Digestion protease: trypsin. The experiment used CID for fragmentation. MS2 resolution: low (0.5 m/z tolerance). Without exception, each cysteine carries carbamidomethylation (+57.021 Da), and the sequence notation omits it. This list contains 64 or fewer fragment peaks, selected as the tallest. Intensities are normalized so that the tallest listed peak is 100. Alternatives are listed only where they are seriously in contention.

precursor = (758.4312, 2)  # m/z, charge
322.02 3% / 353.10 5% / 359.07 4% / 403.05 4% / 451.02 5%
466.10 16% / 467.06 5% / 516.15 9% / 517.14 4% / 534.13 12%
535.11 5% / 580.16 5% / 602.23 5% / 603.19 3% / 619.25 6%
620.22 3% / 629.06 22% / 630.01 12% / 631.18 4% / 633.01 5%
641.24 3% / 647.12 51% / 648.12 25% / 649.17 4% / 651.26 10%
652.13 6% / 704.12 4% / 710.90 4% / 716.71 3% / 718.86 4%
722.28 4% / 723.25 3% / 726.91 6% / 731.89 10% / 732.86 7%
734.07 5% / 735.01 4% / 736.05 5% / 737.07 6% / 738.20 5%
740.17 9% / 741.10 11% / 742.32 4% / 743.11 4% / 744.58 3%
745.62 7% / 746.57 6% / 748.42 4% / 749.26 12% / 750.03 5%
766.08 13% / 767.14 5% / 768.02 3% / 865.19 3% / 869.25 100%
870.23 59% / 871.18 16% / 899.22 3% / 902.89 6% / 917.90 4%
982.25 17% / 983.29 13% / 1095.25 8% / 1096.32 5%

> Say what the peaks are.
359.07 (y3), 869.25 (y8), 982.25 (y9), 1095.25 (y10), 322.02 (b3), 534.13 (b5), 647.12 (b6), 403.05 (b4-H2O), 516.15 (b5-H2O), 629.06 (b6-H2O), 619.25 (a6), 749.26 (parent-H2O^2), 535.11 (b5 isotope), 648.12 (b6 isotope), 870.23 (y8 isotope), 983.29 (y9 isotope), 1096.32 (y10 isotope)

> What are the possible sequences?
AYSVLIPDQGIALR
Confidence in the match: 99%

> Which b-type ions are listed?
b3, b5 and b6.

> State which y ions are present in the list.
y3, y8, y9 and y10.

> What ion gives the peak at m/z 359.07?
The peak at m/z 359.07 is y3: the last 3 residues (ALR), charge 1+.

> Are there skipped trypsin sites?
None were missed.